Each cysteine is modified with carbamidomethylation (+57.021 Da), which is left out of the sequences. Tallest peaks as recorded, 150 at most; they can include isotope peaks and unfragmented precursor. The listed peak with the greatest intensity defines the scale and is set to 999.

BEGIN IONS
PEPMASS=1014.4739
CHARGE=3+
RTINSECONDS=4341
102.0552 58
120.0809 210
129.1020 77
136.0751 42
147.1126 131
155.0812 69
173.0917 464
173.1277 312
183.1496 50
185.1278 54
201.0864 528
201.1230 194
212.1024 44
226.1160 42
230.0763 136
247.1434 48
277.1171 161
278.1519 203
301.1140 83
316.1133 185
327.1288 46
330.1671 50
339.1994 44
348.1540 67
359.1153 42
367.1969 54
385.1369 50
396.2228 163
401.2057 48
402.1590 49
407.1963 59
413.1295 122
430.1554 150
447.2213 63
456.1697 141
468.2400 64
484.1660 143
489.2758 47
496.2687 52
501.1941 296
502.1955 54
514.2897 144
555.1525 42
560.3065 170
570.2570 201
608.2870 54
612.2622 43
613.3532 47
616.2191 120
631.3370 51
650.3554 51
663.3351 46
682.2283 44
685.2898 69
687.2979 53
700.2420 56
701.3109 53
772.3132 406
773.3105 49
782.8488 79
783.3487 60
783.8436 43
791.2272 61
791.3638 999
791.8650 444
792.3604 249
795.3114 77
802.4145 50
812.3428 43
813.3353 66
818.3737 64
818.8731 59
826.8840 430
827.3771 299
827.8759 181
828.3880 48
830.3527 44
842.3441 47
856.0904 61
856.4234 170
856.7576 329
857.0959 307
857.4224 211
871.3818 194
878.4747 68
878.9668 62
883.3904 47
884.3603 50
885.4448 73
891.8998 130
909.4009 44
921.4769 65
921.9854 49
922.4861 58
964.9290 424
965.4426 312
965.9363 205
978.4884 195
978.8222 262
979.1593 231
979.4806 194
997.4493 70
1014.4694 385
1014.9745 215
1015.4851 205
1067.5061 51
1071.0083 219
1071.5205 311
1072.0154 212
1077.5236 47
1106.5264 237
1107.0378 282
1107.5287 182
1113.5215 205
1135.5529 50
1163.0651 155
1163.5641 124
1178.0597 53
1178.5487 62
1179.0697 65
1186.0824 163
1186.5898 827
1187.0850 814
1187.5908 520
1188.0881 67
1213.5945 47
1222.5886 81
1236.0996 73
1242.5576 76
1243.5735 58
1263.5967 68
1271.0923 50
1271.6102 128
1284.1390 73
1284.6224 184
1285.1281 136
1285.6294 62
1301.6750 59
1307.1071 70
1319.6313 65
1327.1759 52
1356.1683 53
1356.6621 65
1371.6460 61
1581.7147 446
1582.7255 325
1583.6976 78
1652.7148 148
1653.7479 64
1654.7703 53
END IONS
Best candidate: AEDNADTLALVFEAPN[+0.9840]QEKVSDYEMKL 55%; AEDNADTLALVFEAPNQ[+0.9840]EKVSDYEMKL 35%
The doubt is over which residue is modified.
Protein: Proliferating cell nuclear antigen (PCNA, P12004)
Residues: 92-118
Species: Homo sapiens
Neutral mass: 3040.400 Da
Interpreted peaks for the leading candidate:
| m/z | ion |
|---|---|
| 1581.71 | y13 |
| 791.36 | y13^2 |
| 826.88 | y14^2 |
| 964.93 | y16^2 |
| 1071.01 | y18^2 |
| 1106.53 | y19^2 |
| 1163.07 | y20^2 |
| 1213.59 | y21^2 |
| 1271.09 | y22^2 |
| 201.09 | b2 |
| 316.11 | b3 |
| 430.16 | b4 |
| 501.19 | b5 |
| 616.22 | b6 |
| 830.35 | b8 |
| 1113.52 | b11 |
| 782.85 | y13-NH3^2 |
| 818.37 | y14-NH3^2 |
| 413.13 | b4-NH3 |
| 484.17 | b5-NH3 |
| 700.24 | b7-NH3 |
| 812.34 | b8-H2O |
| 813.34 | b8-NH3 |
| 883.39 | b9-H2O |
| 884.36 | b9-NH3 |
| 997.45 | b10-NH3 |
| 1371.65 | b13-H2O |
| 173.09 | a2 |
| 402.16 | a4 |
| 1014.47 | precursor^3 |
| 359.12 | int. EDN |
| 120.08 | F immonium |
| 136.08 | Y immonium |
| 502.20 | b5 iso1 |
| 783.35 | y13-NH3^2 iso1 |
| 783.84 | y13-NH3^2 iso2 |
| 791.87 | y13^2 iso1 |
| 792.36 | y13^2 iso2 |
| 818.87 | y14-NH3^2 iso1 |
| 1107.04 | y19^2 iso1 |
| 1163.56 | y20^2 iso1 |
| 1582.73 | y13 iso1 |

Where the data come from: organism=Homo sapiens. Recorded for this sample: extract: K-GG peptide immunoprecipitation; dose: 10 mg protein input. Fragmentation used: HCD.